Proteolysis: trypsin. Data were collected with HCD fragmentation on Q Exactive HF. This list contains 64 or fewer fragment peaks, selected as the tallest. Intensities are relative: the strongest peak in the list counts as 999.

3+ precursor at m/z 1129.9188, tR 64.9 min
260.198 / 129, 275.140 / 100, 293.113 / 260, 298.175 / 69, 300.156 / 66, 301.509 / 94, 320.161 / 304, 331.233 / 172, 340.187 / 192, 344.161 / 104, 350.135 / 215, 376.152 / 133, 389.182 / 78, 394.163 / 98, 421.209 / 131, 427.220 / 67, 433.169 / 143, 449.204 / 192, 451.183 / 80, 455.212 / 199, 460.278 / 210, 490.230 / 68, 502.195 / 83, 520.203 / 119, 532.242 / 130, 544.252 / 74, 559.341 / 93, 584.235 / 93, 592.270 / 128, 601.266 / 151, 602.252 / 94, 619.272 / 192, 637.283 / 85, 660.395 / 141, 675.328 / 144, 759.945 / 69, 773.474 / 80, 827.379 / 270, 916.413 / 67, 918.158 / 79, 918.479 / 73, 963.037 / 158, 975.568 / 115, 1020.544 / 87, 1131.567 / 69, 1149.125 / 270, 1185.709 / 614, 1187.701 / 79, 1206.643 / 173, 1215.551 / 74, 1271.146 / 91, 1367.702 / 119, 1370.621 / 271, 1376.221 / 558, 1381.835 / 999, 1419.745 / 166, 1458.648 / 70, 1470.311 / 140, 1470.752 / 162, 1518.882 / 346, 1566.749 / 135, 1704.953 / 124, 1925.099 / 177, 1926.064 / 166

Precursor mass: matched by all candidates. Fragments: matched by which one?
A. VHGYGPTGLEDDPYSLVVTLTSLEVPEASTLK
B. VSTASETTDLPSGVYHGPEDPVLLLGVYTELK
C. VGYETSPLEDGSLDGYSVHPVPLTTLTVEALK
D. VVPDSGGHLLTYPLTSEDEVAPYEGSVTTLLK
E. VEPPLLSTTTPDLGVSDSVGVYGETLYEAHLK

Candidate C, VGYETSPLEDGSLDGYSVHPVPLTTLTVEALK. Matches among the b and y ions: 2 for A, 1 for B, 22 for C, 1 for D and 1 for E.

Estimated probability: 0.99
Peak assignments:
260.198: y2 +LK
331.233: y3 +A
460.278: y4 +E
559.341: y5 +V
660.395: y6 +T
773.474: y7 +L
975.568: y9 +TT
1185.709: y11 +PL
1381.835: y13 +PV
1518.882: y14 +H
759.945: y14 2+
1925.099: y18
963.037: y18 2+
1020.544: y19 2+ +D
1149.125: y22 2+ +GSL
1206.643: y23 2+ +D
1271.146: y24 2+ +E
1376.221: y26 2+ +PL
1419.745: y27 2+ +S
320.161: b3 +VGY
449.204: b4 +E
637.283: b6 +TS
1367.702: y26-NH3 2+
532.242: b5-H2O
619.272: b6-H2O
421.209: a4
293.113: int. YE
298.175: int. SPL
300.156: int. VEA
340.187: int. PLE
350.135: int. GYE
376.152: int. YET-H2O
394.163: int. YET
427.220: int. SPLE
451.183: int. GYET
455.212: int. PLED